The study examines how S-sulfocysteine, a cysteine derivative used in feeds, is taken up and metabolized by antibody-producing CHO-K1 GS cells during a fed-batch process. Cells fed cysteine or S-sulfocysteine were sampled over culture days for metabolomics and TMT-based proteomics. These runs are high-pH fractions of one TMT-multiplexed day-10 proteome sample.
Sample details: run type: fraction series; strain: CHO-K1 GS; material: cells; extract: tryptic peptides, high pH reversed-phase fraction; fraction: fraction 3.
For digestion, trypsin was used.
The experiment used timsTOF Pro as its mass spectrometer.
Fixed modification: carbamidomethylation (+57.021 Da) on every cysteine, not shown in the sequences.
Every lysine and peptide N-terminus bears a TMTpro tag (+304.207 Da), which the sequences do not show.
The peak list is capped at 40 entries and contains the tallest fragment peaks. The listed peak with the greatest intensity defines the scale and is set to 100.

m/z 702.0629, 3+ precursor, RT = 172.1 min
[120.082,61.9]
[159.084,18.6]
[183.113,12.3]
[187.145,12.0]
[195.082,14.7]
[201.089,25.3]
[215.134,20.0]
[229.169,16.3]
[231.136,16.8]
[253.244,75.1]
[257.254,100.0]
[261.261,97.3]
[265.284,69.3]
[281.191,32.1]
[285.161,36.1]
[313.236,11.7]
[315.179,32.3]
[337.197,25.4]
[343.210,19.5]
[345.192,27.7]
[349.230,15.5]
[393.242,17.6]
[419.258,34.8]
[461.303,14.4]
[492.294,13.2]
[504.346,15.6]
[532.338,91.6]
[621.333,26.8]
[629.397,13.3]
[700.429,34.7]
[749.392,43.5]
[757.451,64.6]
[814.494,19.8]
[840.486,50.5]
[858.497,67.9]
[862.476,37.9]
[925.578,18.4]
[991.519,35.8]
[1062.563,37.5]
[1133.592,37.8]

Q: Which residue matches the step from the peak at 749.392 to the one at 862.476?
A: The gap is 113.084, which matches leucine or isoleucine (L/I), residue mass 113.084.

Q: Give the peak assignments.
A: immonium F (120.082); b1 (419.258); y4 (492.294); a2 (504.346); b2 (532.338); y5 (621.333); b3 (629.397); b4 (700.429); y6 (749.392); b5 (757.451); b6-H2O (840.486); b6 (858.497); y7 (862.476); y8 (991.519); y9 (1062.563); y10 (1133.592)

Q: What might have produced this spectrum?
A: NLPAGTLAAELQEIFGR
ID confidence: very strong

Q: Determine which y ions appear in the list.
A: y4, y5, y6, y7, y8, y9 and y10.